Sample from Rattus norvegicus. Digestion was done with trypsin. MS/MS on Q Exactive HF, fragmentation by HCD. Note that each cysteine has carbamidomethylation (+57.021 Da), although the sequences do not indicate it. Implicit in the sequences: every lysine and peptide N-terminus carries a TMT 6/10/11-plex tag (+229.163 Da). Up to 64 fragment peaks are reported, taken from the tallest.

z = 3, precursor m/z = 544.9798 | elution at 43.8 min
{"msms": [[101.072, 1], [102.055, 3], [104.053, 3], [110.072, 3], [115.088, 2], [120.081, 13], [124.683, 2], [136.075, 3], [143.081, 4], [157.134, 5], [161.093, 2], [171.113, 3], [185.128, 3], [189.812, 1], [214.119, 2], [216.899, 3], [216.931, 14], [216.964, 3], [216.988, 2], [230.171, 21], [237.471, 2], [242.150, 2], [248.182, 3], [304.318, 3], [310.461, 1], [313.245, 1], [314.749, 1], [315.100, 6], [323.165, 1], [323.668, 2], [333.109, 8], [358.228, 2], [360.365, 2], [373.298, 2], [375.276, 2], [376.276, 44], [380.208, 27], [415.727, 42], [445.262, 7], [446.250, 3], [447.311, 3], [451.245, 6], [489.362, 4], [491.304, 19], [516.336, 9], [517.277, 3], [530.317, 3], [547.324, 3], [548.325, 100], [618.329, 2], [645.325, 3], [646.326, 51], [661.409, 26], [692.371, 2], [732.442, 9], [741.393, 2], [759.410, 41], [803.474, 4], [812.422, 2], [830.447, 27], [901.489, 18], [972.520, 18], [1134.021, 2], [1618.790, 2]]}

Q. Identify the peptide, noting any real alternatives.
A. SEAELAAALGDK
Certainty: 0.99

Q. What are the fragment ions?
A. 376.276 -> y1; 491.304 -> y2; 548.325 -> y3; 661.409 -> y4; 732.442 -> y5; 446.250 -> b2; 646.326 -> b4; 759.410 -> b5; 830.447 -> b6; 901.489 -> b7; 972.520 -> b8; 530.317 -> y3-18; 741.393 -> b5-18; 618.329 -> a4; 115.088 -> int. AA-28; 143.081 -> int. AA; 157.134 -> int. LA-28; 171.113 -> int. LG; 185.128 -> int. LA; 214.119 -> int. AAA; 242.150 -> int. ALG; 102.055 -> Imm-E; 230.171 -> tag ion

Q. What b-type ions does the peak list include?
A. b2, b4, b5, b6, b7 and b8.

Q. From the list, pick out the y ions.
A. y1, y2, y3, y4 and y5.

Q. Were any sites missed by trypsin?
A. Zero.

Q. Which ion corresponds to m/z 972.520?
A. m/z 972.520 is b8: the first 8 residues (SEAELAAA), charge 1+.